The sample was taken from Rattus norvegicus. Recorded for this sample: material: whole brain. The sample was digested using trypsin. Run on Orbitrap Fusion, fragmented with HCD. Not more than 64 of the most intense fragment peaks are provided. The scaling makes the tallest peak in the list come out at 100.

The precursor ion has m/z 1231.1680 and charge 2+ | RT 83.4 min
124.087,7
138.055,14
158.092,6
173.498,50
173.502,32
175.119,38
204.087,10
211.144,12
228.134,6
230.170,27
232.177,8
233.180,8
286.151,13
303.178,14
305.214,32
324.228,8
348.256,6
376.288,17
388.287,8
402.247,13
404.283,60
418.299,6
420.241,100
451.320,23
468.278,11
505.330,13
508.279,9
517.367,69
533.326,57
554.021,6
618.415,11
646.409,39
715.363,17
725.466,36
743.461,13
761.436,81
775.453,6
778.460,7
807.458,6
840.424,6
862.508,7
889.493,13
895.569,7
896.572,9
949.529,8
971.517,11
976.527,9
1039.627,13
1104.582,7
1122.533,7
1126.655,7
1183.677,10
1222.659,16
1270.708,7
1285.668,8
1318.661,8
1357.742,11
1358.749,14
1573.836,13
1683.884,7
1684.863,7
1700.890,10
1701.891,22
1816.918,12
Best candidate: (+304.21)-DLIDQSQSSGSGSGLPLLVQR
ID confidence: almost certain, 99%
Other possibilities: none
Share of listed intensity explained: 52%
Backbone bonds with an ion: 16 of 20
Source protein: Bone morphogenetic protein receptor type-1A (Bmpr1a, Q78EA7)
Order not fixed by the main ion series: G12-S13, G14-L15, P16-L18
Peaks accounted for:
- 175.12: y1
- 303.18: y2
- 402.25: y3
- 725.47: y6
- 895.57: y8
- 1039.63: y10
- 1126.66: y11
- 1183.68: y12
- 1270.71: y13
- 1357.74: y14
- 1700.89: y17
- 420.24: b1
- 533.33: b2
- 646.41: b3
- 761.44: b4
- 889.49: b5
- 976.53: b6
- 1104.58: b7
- 158.09: y1-NH3
- 286.15: y2-NH3
- 505.33: a2
- 618.42: a3
- 1222.66: precursor-NH3++
- 211.14: internal-LP
- 228.13: internal-VQ
- 324.23: internal-LPL
- 305.21: cleaved tag
- 1358.75: y14 iso1